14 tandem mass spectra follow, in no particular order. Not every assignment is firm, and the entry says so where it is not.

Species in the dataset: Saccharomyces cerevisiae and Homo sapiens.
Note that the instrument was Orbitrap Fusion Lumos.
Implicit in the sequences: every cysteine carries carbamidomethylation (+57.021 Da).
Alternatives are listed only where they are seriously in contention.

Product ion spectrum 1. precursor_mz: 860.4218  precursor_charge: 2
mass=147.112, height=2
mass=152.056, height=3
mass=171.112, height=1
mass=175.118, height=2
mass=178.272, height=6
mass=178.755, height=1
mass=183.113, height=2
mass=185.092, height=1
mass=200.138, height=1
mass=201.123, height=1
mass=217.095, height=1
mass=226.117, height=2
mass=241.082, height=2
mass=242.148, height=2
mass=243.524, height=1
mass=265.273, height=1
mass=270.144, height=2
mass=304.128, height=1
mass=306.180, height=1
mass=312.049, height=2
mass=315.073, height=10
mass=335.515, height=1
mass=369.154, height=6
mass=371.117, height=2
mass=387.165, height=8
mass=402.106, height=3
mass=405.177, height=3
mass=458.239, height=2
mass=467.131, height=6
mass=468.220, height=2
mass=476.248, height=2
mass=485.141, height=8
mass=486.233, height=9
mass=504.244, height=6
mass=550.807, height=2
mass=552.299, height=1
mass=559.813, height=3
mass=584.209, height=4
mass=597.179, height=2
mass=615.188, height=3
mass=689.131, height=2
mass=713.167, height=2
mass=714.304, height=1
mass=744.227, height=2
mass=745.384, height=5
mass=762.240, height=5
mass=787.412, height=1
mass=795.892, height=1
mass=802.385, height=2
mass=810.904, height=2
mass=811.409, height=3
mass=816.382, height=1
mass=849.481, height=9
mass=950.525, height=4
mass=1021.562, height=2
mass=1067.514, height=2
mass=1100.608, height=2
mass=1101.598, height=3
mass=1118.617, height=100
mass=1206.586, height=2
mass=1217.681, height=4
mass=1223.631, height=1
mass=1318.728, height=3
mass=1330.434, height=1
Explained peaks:
ion	m/z
y1 +R	175.12
y7	849.48
y8 +T	950.53
y9 +A	1021.56
y10 +P	1118.62
y10 2+	559.81
y11 +V	1217.68
y12 +T	1318.73
b2 +S[+79.9663]F	315.07
b3 +S	402.11
y10-H2O	1100.61
y10-NH3	1101.60
y10-H2O 2+	550.81
b2-H3PO4	217.10
b3-H3PO4	304.13
b4-H3PO4	405.18
b4-H2O	485.14
b5-H3PO4	504.24
b5-H2O	584.21
int. TV-H2O	183.11
int. TV	201.12
int. PAT	270.14
Suggested sequence: S[+79.9663]FSTVPATPLTYSLR
Certainty: 0.95
Modifications: phosphorylation on S1
Molecular formula: C75H119N18O26P
Matched intensity: 63%
Backbone bonds with an ion: 8 of 14
Observed mass: 1718.829 Da

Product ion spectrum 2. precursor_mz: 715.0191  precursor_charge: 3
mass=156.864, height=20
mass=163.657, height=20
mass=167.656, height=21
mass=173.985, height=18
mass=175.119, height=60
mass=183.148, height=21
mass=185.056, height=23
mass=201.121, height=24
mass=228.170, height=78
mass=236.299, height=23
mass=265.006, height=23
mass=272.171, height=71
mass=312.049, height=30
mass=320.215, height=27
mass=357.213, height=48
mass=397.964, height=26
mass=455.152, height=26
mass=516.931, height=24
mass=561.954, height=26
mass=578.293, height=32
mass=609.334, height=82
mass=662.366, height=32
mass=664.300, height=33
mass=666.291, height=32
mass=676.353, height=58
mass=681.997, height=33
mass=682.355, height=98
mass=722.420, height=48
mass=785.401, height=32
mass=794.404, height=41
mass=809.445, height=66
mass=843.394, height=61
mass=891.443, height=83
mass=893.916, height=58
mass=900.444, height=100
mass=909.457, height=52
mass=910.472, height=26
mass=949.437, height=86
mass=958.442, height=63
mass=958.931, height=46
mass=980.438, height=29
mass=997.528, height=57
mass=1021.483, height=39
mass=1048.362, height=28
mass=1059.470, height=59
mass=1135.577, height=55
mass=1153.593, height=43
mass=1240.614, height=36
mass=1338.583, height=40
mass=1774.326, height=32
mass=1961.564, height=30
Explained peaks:
ion	m/z
y1 +R	175.12
y5	609.33
y6 +L	722.42
y7 +S	809.45
y9 +ST	997.53
y12 +SSS[+79.9663]	1338.58
y15 2+ +PLH	843.39
y16 2+ +T	893.92
y17 2+ +E	958.44
y18 3+ +K	682.00
b2 +VK	228.17
b3 +E	357.21
y11-H3PO4	1153.59
y12-H3PO4	1240.61
y15-H3PO4 2+	794.40
y17-H3PO4 2+	909.46
y17-H2O 2+	949.44
b11-H3PO4	1135.58
prec-H3PO4 3+	682.36
int. SL	201.12
y17 2+ isotope	958.93
Suggested sequence: VKETPLHSSS[+79.9663]STSLSSLFR
Certainty: 0.55
Other possibilities: VKETPLHSS[+79.9663]SSTSLSSLFR (0.25); VKETPLHS[+79.9663]SSSTSLSSLFR (0.10); VKETPLHSSSS[+79.9663]TSLSSLFR (0.10)
Localization is not certain.
Observed mass: 2142.035 Da

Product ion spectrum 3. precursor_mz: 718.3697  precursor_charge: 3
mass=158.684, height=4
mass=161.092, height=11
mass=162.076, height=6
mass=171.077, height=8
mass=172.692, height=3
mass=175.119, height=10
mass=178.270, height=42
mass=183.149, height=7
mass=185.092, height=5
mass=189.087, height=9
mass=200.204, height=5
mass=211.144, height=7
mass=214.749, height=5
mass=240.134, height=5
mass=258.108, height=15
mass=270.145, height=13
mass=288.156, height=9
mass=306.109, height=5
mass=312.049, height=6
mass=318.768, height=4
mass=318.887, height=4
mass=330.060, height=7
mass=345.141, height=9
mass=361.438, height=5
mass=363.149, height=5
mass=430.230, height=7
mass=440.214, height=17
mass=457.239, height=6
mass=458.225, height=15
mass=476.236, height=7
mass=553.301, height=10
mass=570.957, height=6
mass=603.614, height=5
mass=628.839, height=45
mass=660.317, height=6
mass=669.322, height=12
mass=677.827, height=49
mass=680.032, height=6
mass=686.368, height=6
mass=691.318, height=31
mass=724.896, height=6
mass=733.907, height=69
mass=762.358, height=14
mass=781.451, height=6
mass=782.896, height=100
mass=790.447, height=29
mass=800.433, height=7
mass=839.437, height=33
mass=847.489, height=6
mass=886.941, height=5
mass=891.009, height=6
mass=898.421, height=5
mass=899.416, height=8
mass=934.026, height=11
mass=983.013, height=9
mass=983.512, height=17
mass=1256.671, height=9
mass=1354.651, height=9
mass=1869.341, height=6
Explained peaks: no assignments
Suggested sequence: no confident match
Observed mass: 2152.087 Da

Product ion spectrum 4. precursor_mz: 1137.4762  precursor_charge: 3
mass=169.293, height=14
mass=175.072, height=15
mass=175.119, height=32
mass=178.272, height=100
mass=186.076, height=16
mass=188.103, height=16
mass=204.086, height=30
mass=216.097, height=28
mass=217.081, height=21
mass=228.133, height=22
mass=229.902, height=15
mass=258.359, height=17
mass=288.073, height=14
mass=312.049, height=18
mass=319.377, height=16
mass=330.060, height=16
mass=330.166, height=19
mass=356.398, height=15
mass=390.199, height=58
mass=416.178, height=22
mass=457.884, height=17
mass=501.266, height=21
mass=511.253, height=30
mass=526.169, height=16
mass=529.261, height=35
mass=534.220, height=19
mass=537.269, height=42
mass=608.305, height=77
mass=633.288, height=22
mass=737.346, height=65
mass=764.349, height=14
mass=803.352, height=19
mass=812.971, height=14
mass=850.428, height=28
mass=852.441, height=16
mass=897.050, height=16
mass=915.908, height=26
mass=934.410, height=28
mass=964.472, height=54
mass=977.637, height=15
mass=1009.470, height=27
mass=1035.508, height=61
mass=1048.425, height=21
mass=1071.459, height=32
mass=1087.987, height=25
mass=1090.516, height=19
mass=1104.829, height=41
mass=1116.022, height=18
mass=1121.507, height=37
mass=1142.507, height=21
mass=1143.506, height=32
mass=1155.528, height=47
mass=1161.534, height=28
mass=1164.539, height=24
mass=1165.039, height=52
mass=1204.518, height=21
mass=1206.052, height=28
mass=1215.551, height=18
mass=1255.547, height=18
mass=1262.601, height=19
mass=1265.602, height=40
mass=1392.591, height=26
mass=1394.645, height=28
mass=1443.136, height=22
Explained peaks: no assignments
Suggested sequence: not identified
Observed mass: 3409.407 Da

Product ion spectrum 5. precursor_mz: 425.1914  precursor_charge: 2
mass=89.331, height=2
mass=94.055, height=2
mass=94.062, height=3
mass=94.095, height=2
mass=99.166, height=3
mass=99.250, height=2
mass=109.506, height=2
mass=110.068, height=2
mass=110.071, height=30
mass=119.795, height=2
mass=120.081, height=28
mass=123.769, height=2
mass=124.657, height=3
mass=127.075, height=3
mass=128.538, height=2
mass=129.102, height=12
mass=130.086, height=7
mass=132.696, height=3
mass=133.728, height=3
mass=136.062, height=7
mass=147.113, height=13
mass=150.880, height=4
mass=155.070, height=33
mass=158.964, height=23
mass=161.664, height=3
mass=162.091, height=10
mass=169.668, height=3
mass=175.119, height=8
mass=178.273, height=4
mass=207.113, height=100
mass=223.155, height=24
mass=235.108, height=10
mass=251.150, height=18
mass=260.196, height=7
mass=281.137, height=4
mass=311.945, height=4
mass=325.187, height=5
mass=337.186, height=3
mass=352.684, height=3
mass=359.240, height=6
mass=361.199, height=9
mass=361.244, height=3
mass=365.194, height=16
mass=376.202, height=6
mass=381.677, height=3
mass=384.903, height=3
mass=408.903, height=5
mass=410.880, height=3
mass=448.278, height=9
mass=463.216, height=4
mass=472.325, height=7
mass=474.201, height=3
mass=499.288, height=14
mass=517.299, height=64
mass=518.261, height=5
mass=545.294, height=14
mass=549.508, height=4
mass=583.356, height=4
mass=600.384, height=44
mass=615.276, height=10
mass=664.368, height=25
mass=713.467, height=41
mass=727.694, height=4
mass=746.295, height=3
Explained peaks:
ion	m/z
y1 +K	147.11
y2 +L	260.20
y3 +T	361.24
y4 +S	448.28
y5 +S[+79.9663]	615.28
y6 2+ +F	381.68
b2 +SF	235.11
y1-H2O	129.10
y1-NH3	130.09
y5-H3PO4	517.30
y6-H3PO4	664.37
a2	207.11
prec-H3PO4 2+	376.20
immonium F	120.08
Suggested sequence: SFS[+79.9663]STLK
Certainty: 0.98
Modifications: phosphorylation on S3
Molecular formula: C34H57N8O15P
Matched intensity: 42%
Backbone bonds with an ion: 6 of 6
Observed mass: 848.368 Da

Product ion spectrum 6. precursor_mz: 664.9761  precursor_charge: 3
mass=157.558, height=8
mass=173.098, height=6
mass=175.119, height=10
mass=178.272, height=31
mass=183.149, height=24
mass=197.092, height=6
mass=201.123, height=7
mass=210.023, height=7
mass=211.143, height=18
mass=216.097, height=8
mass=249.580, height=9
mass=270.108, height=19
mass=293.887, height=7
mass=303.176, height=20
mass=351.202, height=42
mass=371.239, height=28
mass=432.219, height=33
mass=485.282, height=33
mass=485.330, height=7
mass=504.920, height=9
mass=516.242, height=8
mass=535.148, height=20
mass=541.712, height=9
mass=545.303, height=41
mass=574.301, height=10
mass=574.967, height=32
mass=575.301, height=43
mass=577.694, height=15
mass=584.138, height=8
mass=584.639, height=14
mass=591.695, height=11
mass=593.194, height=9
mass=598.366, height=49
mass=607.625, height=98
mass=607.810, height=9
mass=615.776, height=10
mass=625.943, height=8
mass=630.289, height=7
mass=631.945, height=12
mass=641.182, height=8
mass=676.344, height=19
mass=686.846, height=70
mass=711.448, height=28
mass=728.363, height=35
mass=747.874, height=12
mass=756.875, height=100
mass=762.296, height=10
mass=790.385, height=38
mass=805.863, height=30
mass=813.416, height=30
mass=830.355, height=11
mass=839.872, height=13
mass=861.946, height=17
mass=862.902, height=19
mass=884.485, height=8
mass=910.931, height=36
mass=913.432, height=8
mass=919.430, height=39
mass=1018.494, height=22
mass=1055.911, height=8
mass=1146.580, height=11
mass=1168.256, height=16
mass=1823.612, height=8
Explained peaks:
ion	m/z
y1 +R	175.12
y2 +Q	303.18
y3 +E	432.22
y4 +I	545.30
y5 +M	676.34
y6 +N	790.39
y7 +E	919.43
y8 +V	1018.49
y9 +K	1146.58
y11 2+ +PE	686.85
y13 2+ +GT[+79.9663]	805.86
y15 2+ +PL	910.93
y15 3+	607.63
b3 +GDP	270.11
y12-H3PO4 2+	728.36
y13-H3PO4 2+	756.88
y14-H3PO4 2+	813.42
y15-H3PO4 2+	861.95
int. PL-CO	183.15
int. PL	211.14
Suggested sequence: GDPLGT[+79.9663]PEKVENMIEQR
Certainty: 0.99
Modifications: phosphorylation on T6
Molecular formula: C80H134N23O32PS
Matched intensity: 53%
Backbone bonds with an ion: 13 of 16
Observed mass: 1991.906 Da

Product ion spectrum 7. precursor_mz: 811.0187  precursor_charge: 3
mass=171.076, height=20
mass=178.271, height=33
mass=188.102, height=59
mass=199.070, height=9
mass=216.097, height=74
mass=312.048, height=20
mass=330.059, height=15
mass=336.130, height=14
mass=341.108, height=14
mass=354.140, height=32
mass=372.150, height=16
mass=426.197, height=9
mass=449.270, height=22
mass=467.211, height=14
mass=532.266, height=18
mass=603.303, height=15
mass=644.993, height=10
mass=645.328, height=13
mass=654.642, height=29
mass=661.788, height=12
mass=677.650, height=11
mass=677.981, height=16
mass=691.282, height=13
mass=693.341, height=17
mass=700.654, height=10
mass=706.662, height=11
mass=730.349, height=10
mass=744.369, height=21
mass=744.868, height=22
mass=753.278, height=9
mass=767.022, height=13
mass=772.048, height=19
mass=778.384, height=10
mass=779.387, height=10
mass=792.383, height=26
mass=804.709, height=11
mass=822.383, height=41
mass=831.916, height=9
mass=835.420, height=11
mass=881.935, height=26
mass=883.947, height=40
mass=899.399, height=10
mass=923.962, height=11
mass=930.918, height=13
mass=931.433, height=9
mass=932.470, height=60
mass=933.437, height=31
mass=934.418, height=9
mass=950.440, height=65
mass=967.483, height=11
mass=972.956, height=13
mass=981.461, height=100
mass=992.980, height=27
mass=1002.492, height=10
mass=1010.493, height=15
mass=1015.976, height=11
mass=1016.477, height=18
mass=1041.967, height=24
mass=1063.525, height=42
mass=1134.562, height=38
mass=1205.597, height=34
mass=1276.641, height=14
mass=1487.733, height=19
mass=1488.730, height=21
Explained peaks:
ion	m/z
y4	449.27
y6 +ED	693.34
y7 +E	822.38
y8 +Q	950.44
y9 +I	1063.53
y9 2+	532.27
y10 +A	1134.56
y11 +A	1205.60
y11 2+	603.30
y12 +A	1276.64
y14 +PN	1487.73
y14 2+	744.37
y18 2+	981.46
b2 +NT	216.10
y8-NH3 2+	467.21
y16-H3PO4 2+	835.42
y17-H3PO4 2+	883.95
y18-H3PO4 2+	932.47
y18-NH3 2+	972.96
y19-H3PO4 2+	1015.98
b2-NH3	199.07
b4-H3PO4	372.15
a2	188.10
y14 2+ isotope	744.87
y19-H3PO4 2+ isotope	1016.48
y14 isotope	1488.73
Suggested sequence: NTSS[+79.9663]PPIS[+79.9663]PNAAAIQEEDSSKK
Certainty: 0.95
Modifications: phosphorylation on S4 and phosphorylation on S8
Molecular formula: C94H157N27O44P2
Matched intensity: 58%
Backbone bonds with an ion: 11 of 21
Observed mass: 2430.034 Da

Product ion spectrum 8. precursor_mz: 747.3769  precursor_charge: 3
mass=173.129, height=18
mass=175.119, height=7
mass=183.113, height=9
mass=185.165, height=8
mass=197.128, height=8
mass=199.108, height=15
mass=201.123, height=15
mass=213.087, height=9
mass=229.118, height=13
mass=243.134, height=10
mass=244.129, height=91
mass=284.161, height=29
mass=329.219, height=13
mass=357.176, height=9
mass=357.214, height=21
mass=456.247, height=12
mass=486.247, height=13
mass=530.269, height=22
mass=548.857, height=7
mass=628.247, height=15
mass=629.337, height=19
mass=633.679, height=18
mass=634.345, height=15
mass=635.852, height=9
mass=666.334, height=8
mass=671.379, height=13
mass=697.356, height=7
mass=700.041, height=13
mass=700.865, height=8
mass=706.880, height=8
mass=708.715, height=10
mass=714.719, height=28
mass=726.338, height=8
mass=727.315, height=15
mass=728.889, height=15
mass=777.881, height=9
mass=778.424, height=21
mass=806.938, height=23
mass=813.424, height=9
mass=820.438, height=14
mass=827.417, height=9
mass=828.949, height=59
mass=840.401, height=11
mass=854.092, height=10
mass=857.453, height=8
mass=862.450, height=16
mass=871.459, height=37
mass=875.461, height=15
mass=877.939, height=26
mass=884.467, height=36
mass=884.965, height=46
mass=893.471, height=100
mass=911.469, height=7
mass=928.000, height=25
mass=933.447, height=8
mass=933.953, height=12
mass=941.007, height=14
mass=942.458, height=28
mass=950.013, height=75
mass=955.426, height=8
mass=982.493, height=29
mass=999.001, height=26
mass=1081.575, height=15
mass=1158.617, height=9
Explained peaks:
ion	m/z
y1 +R	175.12
y5	628.25
y6 +V	727.32
y7 +I	840.40
y8 +D	955.43
y13 2+	777.88
y14 2+ +V	827.42
y15 2+ +T	877.94
y16 2+ +E	942.46
y17 2+ +I	999.00
y17 3+	666.33
b3 +SGV	244.13
b4 +I	357.21
b13 2+	700.87
b15 2+ +IV	806.94
y5-H3PO4	530.27
y6-H3PO4	629.34
y8-H3PO4	857.45
y12-H3PO4 2+	671.38
y13-H3PO4 2+	728.89
y14-H3PO4 2+	778.42
y15-H3PO4 2+	828.95
y16-H3PO4 2+	893.47
y16-H2O 2+	933.45
y16-NH3 2+	933.95
y17-H3PO4 2+	950.01
b12-H2O 2+	634.35
b18-H3PO4 2+	941.01
a4	329.22
prec-H3PO4 3+	714.72
int. TV-CO	173.13
int. TV-H2O	183.11
int. TV	201.12
int. DI	229.12
int. IE	243.13
Suggested sequence: SGVIETVDDKLKDIVGQT[+79.9663]SR
Certainty: 0.85
Other possibilities: SGVIETVDDKLKDIVGQTS[+79.9663]R (0.15)
Localization is not certain.
Modifications: phosphorylation on T18
Molecular formula: C91H159N26O37P
Matched intensity: 64%
Backbone bonds with an ion: 10 of 19
Observed mass: 2239.109 Da

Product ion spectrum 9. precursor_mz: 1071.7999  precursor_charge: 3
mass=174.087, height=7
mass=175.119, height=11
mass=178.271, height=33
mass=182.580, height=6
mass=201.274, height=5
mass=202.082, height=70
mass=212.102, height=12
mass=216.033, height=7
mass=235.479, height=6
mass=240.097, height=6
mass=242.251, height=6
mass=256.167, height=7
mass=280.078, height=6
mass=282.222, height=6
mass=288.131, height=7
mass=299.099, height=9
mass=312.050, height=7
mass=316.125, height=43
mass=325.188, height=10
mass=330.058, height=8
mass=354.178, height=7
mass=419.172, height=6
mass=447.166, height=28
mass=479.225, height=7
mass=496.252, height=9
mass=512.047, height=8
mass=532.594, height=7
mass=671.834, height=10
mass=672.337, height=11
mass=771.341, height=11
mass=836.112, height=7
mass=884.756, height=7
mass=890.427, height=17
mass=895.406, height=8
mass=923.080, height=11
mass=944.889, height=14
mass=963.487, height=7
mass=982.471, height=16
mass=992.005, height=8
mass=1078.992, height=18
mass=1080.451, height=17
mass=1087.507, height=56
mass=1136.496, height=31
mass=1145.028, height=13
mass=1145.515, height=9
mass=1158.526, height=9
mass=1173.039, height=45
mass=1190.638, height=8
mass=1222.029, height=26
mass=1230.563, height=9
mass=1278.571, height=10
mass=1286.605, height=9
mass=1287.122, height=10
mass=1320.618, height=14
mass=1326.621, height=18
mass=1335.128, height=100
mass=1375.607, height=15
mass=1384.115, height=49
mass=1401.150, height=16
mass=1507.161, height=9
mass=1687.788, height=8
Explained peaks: no assignments
Suggested sequence: no confident match
Observed mass: 3212.378 Da

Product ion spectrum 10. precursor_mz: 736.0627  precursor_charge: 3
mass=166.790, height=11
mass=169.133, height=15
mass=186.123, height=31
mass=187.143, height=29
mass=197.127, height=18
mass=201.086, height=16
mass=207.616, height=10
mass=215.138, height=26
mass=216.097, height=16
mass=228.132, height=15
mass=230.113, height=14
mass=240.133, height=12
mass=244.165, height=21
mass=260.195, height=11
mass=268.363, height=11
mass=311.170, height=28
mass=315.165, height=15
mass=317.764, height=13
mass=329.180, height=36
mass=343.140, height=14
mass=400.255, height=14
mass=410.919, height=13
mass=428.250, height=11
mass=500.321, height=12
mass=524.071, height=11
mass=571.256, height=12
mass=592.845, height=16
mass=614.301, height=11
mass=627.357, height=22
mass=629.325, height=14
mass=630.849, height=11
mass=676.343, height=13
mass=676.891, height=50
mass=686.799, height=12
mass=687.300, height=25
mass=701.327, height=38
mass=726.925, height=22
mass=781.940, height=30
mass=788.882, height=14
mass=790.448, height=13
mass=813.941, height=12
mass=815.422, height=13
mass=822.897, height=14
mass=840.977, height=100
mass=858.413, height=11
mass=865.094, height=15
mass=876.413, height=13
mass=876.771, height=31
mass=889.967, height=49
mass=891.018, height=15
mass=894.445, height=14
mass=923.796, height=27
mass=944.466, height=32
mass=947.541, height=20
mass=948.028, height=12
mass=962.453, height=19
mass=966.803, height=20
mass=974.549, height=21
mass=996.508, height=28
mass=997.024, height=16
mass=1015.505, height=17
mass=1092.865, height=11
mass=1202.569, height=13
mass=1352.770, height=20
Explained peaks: no assignments
Suggested sequence: not identified
Observed mass: 2205.166 Da

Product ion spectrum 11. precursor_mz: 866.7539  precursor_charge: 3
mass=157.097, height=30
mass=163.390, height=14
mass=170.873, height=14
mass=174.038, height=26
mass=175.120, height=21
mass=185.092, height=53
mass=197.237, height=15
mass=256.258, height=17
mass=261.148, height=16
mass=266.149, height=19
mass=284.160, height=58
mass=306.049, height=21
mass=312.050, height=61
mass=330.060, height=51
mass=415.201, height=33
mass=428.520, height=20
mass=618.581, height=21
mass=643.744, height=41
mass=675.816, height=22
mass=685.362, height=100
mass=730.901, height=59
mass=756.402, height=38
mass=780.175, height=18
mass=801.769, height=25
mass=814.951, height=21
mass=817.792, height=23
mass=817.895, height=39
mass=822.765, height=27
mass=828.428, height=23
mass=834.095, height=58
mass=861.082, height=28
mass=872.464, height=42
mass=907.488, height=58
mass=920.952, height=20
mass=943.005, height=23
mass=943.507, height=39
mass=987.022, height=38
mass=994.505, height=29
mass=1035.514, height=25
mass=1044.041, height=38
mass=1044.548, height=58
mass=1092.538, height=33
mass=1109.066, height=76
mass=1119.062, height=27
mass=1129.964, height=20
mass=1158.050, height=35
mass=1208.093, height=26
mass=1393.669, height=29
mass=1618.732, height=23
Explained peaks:
ion	m/z
y1 +R	175.12
y6	685.36
y7 +A	756.40
y9 +TH	994.51
y13 2+	730.90
y16 2+ +NVS[+79.9663]	920.95
y19 2+ +SAA	1035.51
y20 2+ +N	1092.54
y21 2+ +M	1158.05
b2 +SP	185.09
b3 +V	284.16
b4 +M	415.20
y15-H3PO4 2+	814.95
y17-H3PO4 2+	907.49
y18-H3PO4 2+	943.01
y21-H3PO4 2+	1109.07
b3-H2O	266.15
a2	157.10
prec-H3PO4 3+	834.10
prec-NH3 3+	861.08
y18-H3PO4 2+ isotope	943.51
Suggested sequence: SPVMNSAANVS[+79.9663]PLKQTHAPTTPNR
Certainty: 0.99
Modifications: phosphorylation on S11
Molecular formula: C106H177N34O38PS
Matched intensity: 52%
Backbone bonds with an ion: 10 of 23
Observed mass: 2597.240 Da

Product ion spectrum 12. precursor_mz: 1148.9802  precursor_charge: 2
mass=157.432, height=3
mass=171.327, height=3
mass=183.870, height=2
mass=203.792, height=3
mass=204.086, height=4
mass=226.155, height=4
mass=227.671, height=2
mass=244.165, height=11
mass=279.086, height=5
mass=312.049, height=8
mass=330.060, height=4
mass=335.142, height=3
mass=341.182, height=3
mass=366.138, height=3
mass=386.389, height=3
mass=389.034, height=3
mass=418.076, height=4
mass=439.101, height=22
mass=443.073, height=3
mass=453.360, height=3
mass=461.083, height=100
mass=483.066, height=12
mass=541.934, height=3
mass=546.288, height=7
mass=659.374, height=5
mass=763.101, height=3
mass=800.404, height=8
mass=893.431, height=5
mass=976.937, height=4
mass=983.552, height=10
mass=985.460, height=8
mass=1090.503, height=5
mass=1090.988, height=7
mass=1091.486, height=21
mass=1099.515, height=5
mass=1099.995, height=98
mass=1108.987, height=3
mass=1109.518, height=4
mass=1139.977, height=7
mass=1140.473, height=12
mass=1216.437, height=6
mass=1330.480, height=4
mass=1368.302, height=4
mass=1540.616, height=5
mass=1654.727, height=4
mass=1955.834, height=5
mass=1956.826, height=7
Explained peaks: no assignments
Suggested sequence: unknown
Observed mass: 2295.946 Da

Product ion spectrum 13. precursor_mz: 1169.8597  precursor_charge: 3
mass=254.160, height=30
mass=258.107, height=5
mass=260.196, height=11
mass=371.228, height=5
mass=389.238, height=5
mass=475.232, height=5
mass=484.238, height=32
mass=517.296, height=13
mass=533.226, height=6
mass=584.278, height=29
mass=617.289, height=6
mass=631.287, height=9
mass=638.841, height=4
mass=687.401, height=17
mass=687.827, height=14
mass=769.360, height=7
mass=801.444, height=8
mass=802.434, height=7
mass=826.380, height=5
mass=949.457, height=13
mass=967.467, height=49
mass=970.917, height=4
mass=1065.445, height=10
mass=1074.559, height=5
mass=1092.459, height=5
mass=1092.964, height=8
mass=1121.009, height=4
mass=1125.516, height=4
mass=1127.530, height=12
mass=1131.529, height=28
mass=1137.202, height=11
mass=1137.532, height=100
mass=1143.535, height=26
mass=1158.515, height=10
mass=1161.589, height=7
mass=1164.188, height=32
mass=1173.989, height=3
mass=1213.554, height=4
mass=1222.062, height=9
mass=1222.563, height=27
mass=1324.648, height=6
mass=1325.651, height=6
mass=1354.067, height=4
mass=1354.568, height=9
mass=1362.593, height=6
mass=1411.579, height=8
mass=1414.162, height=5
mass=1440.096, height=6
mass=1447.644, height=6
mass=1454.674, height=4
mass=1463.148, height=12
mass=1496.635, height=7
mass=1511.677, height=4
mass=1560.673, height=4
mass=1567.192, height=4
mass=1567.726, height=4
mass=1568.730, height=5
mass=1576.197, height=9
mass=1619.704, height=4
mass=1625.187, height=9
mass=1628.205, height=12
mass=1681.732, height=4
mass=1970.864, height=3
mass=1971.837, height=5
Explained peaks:
ion	m/z
y2 +LK	260.20
y3 +E	389.24
y4 +Q	517.30
y6 +GI	687.40
y7 +N	801.44
y9 +CI	1074.56
y10 +S	1161.59
y11 +Y	1324.65
y13 +NE	1567.73
y16 +NCE	1970.86
y20 2+	1222.06
b2 +RP	254.16
b5 +SQD	584.28
b9	1065.45
b9 2+	533.23
b11 2+ +PV	631.29
b12 2+ +L	687.83
b13 2+ +Y	769.36
b14 2+ +N	826.38
b16 2+ +CE	970.92
b18 2+ +NE	1092.46
b19 2+ +Y	1173.99
b22 2+ +SCI	1354.07
y3-H2O	371.23
y20-NH3 2+	1213.55
b9-H3PO4	967.47
b9-H3PO4 2+	484.24
b12-H3PO4 2+	638.84
prec-H3PO4 3+	1137.20
prec-NH3 3+	1164.19
int. QE	258.11
y7 isotope	802.43
b18 2+ isotope	1092.96
y11 isotope	1325.65
b22 2+ isotope	1354.57
y13 isotope	1568.73
y16 isotope	1971.84
Suggested sequence: RPSQDGRST[+79.9663]PVLYNCENEYSCINGIQELK
Certainty: 0.60
Other possibilities: RPSQDGRS[+79.9663]TPVLYNCENEYSCINGIQELK (0.35)
Localization is not certain.
Observed mass: 3506.557 Da

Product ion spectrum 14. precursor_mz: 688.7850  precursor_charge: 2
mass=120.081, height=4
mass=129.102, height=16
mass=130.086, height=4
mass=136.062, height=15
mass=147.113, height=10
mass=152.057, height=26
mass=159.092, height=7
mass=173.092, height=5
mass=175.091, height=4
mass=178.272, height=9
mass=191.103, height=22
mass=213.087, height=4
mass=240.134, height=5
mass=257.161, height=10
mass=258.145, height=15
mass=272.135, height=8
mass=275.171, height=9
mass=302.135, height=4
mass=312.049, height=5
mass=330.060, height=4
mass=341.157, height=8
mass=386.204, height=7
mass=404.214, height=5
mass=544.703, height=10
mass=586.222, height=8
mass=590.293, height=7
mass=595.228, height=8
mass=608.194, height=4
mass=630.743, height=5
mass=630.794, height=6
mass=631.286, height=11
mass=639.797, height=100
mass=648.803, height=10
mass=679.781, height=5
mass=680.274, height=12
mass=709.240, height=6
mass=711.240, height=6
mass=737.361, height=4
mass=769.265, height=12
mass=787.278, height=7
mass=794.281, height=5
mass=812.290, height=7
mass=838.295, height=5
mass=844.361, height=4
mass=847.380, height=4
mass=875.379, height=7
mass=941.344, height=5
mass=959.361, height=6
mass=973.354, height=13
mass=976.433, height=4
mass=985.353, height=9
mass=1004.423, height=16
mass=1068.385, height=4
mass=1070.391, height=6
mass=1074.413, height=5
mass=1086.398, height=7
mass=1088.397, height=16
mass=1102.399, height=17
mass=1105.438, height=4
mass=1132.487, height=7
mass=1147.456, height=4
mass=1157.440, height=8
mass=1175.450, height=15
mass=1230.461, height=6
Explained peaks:
ion	m/z
y1 +K	147.11
y2 +Q	275.17
y3 +E	404.21
y4 +W	590.29
y5 +F	737.36
y8 +S[+79.9663]NS	1105.44
b2 +RD	272.14
b6	787.28
b7 +W	973.35
b8 +E	1102.40
b9 +Q	1230.46
y1-H2O	129.10
y1-NH3	130.09
y2-H2O	257.16
y2-NH3	258.15
y3-H2O	386.20
y8-NH3 2+	544.70
b3-H3PO4	341.16
b6-H2O	769.27
b7-H3PO4	875.38
b8-H3PO4	1004.42
b9-H3PO4	1132.49
a8	1074.41
prec-H3PO4 2+	639.80
prec-H2O 2+	679.78
prec-NH3 2+	680.27
immonium F	120.08
immonium W	159.09
Suggested sequence: RDS[+79.9663]NSFWEQK
Certainty: 0.85
Other possibilities: RDSNS[+79.9663]FWEQK (0.10)
Localization is not certain.
Modifications: phosphorylation on S3
Molecular formula: C56H82N17O22P
Matched intensity: 55%
Backbone bonds with an ion: 6 of 9
Observed mass: 1375.555 Da